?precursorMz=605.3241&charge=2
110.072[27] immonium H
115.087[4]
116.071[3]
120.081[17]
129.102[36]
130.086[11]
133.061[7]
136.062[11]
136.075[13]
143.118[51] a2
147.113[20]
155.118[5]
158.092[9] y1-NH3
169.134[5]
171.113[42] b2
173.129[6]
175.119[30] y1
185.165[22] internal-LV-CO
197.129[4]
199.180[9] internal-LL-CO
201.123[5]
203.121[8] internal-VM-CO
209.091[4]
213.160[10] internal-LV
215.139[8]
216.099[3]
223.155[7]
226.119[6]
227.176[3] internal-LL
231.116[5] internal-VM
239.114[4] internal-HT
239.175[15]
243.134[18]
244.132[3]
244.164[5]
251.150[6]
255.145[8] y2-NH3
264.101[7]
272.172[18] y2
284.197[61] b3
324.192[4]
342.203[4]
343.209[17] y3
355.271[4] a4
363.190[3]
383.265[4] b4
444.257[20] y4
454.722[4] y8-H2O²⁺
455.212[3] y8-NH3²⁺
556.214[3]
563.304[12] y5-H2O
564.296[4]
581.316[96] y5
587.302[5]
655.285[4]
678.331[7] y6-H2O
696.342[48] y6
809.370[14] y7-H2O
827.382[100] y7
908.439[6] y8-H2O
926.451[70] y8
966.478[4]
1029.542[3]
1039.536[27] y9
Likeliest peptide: GLLVMDHTAPR (confident)
Modifications: none | Elemental formula: C52H88N16O15S | Theoretical neutral mass: 1208.6336 Da | Mass error: +0.1 ppm | Cleavages seen: 9 of 10 | Measured neutral mass: 1208.634 Da

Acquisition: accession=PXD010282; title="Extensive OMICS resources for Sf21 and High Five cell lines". Organisms in this study: Spodoptera frugiperda and Trichoplusia ni. Sample details: strain: Sf21; material: cells; extract: tryptic peptides, high pH reversed-phase prefractionated; method: MaxQuant Andromeda peak list, HCD FTMS. The peptides result from digestion with trypsin. Fragment m/z values are singly charged equivalents where a charge could be assigned, and as recorded otherwise.